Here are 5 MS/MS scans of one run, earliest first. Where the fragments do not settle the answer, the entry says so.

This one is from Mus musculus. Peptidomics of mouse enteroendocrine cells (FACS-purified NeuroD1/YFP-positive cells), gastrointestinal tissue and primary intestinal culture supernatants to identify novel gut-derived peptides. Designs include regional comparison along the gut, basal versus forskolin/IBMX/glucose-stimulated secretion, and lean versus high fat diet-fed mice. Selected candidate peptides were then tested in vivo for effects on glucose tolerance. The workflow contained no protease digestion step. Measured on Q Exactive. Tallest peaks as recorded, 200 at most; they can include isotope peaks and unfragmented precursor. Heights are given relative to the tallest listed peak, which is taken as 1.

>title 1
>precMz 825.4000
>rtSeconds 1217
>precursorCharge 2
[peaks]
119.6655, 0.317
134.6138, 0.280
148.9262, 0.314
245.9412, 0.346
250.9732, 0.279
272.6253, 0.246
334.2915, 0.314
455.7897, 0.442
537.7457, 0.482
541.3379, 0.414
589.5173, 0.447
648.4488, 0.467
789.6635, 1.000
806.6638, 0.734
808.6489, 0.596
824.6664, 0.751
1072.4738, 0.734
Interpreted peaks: none made
Likeliest peptide: none found

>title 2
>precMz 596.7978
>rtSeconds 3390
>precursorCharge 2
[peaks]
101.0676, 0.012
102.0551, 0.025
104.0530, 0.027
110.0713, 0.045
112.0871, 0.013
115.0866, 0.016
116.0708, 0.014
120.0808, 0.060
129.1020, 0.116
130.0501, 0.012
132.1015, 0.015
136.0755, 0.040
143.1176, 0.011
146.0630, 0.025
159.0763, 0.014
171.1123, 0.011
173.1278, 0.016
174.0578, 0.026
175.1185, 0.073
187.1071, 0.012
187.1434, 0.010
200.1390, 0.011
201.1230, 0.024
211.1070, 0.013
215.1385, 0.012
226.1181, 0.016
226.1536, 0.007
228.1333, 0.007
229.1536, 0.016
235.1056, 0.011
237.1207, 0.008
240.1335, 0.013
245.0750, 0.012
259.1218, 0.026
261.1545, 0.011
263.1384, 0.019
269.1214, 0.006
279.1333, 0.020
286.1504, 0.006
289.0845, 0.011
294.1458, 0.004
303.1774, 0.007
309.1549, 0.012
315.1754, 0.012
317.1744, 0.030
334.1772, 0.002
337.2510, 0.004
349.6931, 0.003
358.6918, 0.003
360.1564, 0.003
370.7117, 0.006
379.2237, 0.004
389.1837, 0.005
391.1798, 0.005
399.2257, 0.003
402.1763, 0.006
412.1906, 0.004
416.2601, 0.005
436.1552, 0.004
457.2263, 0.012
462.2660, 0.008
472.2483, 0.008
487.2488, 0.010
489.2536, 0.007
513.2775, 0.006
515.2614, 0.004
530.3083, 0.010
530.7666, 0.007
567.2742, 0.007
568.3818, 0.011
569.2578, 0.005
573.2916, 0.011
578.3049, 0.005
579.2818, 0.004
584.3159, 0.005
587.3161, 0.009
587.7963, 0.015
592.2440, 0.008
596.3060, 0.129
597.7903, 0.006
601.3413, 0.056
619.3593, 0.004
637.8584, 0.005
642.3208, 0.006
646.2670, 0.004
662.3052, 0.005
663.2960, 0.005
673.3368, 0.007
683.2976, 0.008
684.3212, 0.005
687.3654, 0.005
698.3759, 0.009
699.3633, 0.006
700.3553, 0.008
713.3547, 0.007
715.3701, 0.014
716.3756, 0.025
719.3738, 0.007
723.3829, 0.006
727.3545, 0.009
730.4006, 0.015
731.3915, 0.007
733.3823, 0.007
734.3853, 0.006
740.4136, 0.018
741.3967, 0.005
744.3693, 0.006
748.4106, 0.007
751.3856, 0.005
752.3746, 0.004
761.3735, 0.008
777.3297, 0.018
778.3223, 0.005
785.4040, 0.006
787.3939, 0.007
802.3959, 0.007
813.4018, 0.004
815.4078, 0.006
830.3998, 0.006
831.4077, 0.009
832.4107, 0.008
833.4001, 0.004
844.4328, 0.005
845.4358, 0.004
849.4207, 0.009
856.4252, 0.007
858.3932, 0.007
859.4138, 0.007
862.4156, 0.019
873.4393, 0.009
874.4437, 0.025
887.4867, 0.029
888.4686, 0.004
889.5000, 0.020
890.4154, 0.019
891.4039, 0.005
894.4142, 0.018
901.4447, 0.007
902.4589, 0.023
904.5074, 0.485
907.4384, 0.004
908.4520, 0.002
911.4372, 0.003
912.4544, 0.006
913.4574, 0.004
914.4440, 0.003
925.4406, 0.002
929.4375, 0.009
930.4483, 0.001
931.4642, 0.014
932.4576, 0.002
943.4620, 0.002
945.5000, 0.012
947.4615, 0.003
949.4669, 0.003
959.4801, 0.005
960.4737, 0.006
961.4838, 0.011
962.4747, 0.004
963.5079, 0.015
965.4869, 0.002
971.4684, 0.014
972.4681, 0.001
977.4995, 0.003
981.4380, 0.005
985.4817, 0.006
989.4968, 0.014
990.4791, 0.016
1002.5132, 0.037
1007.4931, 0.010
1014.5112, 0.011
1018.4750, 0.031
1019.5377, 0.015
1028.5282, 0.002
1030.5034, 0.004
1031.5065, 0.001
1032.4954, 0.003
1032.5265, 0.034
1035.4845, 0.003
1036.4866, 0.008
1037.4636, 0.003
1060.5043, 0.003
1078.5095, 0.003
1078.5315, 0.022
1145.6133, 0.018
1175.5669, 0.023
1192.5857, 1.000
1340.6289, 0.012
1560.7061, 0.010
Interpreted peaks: none made
Likeliest peptide: not identified

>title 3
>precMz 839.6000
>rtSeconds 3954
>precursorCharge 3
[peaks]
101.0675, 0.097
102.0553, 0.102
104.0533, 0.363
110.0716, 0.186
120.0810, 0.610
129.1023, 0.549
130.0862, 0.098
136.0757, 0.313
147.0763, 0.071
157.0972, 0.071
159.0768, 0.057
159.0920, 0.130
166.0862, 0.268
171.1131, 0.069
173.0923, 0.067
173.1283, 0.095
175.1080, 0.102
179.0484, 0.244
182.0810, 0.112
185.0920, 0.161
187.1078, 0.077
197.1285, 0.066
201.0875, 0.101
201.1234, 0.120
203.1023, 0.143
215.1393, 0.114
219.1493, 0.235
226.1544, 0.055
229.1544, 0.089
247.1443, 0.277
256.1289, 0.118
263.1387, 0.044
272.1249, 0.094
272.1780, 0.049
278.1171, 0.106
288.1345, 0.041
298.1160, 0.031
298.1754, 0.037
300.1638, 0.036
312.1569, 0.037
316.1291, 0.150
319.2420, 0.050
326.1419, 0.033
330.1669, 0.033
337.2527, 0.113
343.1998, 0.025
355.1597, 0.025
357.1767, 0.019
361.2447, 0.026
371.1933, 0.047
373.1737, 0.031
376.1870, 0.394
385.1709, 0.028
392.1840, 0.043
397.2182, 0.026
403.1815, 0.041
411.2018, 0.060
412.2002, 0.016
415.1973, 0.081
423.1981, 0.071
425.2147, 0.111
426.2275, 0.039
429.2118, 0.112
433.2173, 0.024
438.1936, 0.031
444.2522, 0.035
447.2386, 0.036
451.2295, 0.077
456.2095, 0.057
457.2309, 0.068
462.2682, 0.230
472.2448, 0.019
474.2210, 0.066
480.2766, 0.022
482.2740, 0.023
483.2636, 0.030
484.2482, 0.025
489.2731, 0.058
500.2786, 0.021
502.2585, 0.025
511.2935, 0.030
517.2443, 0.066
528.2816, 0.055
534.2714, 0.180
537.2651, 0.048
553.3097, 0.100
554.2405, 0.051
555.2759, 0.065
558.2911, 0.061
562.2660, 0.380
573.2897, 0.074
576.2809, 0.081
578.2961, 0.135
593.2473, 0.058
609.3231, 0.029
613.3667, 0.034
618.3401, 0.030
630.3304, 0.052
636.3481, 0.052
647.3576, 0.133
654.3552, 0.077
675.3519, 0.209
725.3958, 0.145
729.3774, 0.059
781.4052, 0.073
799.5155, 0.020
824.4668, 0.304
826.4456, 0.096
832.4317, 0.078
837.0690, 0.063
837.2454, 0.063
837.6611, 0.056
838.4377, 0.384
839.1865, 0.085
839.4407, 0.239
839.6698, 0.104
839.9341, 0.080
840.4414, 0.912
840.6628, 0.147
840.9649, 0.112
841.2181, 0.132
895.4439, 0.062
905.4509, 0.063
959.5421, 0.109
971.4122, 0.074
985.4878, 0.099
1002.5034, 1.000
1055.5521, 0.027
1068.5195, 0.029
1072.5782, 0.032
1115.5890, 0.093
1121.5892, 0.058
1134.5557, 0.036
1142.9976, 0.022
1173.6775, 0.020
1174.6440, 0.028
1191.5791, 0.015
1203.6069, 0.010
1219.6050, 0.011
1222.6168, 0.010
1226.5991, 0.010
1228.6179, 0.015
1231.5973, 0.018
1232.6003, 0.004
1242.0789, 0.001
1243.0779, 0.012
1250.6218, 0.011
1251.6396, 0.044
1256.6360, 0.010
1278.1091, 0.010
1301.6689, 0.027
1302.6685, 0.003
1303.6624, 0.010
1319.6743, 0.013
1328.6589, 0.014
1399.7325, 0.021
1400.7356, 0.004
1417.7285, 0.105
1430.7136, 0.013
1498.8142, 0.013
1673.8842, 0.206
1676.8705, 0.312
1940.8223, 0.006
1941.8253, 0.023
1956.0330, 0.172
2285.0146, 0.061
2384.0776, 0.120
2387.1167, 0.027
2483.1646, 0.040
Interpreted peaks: none made
Likeliest peptide: no confident match

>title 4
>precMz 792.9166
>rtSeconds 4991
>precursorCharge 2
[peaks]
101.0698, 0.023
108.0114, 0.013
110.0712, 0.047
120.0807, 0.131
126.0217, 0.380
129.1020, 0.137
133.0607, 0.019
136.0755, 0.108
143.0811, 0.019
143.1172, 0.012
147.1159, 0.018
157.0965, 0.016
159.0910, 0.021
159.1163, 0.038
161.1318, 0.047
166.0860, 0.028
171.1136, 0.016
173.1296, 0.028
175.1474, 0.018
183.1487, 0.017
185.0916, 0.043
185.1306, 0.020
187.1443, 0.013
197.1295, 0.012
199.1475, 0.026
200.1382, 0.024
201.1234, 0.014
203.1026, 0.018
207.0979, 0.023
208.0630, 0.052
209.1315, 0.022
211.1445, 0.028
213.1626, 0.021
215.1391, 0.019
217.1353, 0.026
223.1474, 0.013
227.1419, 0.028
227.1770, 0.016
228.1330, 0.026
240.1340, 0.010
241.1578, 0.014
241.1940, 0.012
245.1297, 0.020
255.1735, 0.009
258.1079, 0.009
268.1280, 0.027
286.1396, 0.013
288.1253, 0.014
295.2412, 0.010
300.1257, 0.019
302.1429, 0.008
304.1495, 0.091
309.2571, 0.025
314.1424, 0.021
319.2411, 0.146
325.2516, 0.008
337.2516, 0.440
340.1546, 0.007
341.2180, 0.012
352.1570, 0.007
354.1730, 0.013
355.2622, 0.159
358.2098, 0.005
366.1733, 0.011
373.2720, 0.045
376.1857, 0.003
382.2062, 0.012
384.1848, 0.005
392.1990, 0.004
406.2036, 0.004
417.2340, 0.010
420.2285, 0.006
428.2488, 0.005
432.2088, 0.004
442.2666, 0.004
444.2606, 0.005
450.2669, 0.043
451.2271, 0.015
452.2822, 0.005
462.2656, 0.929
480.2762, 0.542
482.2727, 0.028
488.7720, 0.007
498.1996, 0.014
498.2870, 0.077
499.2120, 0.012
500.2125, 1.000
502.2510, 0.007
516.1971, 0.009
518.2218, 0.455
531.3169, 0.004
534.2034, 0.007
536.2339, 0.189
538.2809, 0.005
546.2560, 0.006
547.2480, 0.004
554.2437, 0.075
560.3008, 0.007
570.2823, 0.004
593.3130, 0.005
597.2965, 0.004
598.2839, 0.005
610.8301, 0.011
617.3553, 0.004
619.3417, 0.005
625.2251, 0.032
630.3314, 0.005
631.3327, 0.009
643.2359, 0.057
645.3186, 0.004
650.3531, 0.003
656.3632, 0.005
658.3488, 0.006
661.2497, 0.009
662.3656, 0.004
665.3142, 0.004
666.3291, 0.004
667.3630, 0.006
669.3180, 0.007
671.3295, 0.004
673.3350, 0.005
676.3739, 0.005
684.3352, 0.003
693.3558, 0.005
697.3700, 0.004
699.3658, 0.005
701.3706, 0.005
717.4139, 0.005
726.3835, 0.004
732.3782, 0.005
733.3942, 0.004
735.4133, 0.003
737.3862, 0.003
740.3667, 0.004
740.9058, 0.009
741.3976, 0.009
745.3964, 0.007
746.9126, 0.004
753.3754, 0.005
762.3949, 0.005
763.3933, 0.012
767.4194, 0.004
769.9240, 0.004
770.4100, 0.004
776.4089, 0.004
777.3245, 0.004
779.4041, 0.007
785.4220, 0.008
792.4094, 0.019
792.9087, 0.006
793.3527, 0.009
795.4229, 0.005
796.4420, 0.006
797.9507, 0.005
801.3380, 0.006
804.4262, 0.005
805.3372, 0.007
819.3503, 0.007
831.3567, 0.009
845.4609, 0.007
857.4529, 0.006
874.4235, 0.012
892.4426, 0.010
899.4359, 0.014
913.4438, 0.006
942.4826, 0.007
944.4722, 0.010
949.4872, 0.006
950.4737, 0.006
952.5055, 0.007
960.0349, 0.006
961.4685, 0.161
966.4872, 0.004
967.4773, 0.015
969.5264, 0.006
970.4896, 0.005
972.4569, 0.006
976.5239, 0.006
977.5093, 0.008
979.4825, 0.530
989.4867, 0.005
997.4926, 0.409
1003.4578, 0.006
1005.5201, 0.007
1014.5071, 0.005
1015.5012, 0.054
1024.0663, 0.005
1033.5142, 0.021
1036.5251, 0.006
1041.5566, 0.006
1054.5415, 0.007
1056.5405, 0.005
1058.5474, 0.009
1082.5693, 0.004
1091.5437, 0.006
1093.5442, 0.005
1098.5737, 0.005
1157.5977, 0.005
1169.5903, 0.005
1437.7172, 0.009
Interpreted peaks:
* 120.0807 = imm(F)
* 136.0755 = imm(Y)
* 304.1495 = y3+
* 228.1330 = b2+
* 200.1382 = a2+
* 207.0979 = y2+
* 286.1396 = y3-H2O+
* 874.4235 = b8-H2O+
* 763.3933 = b7+
* 341.2180 = b3+
* 417.2340 = y4+
* 892.4426 = b8+
* 1005.5201 = b9+
* 745.3964 = b7-H2O+
* 658.3488 = b6-H2O+
* 792.9087 = precursor++
* 676.3739 = b6+
* 442.2666 = b4+
Likeliest peptide: NLITSFSELYLPST (very weak, 30%); or something unlisted (moderate, 70%)

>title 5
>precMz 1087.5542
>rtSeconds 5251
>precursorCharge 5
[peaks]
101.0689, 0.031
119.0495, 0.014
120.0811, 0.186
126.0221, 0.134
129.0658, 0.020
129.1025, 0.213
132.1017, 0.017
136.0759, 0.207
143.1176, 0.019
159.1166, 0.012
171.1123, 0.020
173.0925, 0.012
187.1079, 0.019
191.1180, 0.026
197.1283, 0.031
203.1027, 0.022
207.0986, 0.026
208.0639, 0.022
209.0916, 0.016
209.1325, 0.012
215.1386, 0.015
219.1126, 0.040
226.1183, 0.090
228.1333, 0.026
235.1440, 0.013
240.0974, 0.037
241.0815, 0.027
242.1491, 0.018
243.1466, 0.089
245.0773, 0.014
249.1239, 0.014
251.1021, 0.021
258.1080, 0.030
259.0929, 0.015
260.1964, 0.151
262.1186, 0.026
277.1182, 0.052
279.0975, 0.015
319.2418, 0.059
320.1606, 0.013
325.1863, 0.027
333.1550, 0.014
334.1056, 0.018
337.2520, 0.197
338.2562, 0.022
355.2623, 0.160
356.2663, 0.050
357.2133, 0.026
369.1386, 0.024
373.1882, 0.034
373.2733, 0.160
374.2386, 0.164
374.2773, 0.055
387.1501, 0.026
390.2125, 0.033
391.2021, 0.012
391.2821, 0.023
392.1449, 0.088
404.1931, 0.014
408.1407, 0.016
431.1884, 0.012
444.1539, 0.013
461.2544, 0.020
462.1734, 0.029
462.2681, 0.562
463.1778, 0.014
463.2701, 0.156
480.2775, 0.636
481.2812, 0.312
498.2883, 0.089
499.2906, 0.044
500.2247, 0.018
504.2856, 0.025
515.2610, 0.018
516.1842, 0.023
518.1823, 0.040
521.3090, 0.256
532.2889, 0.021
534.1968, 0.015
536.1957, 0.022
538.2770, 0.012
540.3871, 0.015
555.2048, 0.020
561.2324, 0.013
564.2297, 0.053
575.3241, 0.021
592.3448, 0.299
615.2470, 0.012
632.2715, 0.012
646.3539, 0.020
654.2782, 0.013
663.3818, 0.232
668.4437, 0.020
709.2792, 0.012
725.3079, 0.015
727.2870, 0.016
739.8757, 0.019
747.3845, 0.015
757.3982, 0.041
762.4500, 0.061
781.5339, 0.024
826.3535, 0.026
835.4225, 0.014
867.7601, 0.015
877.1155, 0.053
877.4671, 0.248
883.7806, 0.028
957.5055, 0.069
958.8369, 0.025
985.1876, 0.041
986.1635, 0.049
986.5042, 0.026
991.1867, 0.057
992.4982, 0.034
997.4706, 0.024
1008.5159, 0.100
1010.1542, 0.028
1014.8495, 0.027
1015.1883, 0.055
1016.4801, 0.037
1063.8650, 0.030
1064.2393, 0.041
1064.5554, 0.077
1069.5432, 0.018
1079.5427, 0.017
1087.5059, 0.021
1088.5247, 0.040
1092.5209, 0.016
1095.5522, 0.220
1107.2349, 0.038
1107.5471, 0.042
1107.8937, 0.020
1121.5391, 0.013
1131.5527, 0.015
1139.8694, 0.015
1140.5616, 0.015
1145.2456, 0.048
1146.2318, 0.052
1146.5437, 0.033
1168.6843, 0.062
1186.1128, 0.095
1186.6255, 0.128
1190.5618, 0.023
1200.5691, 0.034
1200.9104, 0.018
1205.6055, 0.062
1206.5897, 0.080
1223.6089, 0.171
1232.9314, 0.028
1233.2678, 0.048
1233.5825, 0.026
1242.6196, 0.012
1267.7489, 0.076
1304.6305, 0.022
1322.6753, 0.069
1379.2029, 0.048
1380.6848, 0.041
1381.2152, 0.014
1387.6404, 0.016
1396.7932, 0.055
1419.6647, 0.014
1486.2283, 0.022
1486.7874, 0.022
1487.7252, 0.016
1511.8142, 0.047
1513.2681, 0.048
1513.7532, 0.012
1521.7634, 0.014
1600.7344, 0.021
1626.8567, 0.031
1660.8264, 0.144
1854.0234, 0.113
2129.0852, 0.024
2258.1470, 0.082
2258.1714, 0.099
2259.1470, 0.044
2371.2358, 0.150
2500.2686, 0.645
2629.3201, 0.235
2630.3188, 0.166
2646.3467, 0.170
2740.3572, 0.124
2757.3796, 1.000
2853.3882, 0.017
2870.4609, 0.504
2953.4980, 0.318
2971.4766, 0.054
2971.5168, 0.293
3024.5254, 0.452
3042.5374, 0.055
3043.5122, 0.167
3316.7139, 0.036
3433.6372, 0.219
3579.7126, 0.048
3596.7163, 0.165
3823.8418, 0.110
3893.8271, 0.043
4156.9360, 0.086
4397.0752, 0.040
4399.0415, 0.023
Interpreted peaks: none made
Likeliest peptide: not identified